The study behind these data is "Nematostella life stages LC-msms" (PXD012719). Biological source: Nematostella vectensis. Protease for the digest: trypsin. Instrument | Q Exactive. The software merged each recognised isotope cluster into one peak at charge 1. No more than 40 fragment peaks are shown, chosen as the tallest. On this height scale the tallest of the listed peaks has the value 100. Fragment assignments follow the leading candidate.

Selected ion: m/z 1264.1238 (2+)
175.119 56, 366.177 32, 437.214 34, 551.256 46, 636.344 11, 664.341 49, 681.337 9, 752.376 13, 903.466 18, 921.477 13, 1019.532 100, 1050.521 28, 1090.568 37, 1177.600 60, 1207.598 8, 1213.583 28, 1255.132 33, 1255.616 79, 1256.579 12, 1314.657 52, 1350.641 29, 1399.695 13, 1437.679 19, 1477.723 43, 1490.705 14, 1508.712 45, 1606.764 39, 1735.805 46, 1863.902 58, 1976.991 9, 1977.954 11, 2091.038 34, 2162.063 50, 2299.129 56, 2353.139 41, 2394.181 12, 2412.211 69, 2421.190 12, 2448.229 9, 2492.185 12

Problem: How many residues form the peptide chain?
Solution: Residue count: 22.

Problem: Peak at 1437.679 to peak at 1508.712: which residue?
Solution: With a residue mass of 71.037, alanine (A) matches the gap of 71.033.

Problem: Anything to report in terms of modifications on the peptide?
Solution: Nope.

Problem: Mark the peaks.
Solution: [(175.119, "y1 +R"), (681.337, "y5"), (752.376, "y6 +A"), (1019.532, "y9 +PGL"), (1090.568, "y10 +A"), (1177.600, "y11 +S"), (1314.657, "y12 +H"), (1477.723, "y13 +Y"), (1606.764, "y14 +E"), (1735.805, "y15 +E"), (1863.902, "y16 +K"), (1976.991, "y17 +I"), (2162.063, "y19 +AN"), (2299.129, "y20 +H"), (2412.211, "y21 +L"), (366.177, "b3 +DLH"), (437.214, "b4 +A"), (551.256, "b5 +N"), (664.341, "b6 +I"), (921.477, "b8 +KE"), (1050.521, "b9 +E"), (1213.583, "b10 +Y"), (1350.641, "b11 +H"), (1437.679, "b12 +S"), (1508.712, "b13 +A"), (1977.954, "b18"), (2091.038, "b19 +L"), (2353.139, "b21 +FD"), (2394.181, "y21-H2O"), (903.466, "b8-H2O"), (1490.705, "b13-H2O"), (636.344, "a6"), (1255.616, "parent-NH3 2+")]

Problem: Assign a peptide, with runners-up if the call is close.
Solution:
1. DLHANIKEEYHSAPGLAMLFDR [99%]

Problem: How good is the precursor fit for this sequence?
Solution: Theoretical m/z 1264.1235; mass error +0.2 ppm.

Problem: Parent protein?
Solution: EF-hand domain-containing protein (NEMVEDRAFT_v1g247152, A7SSK5), residues 4 to 25.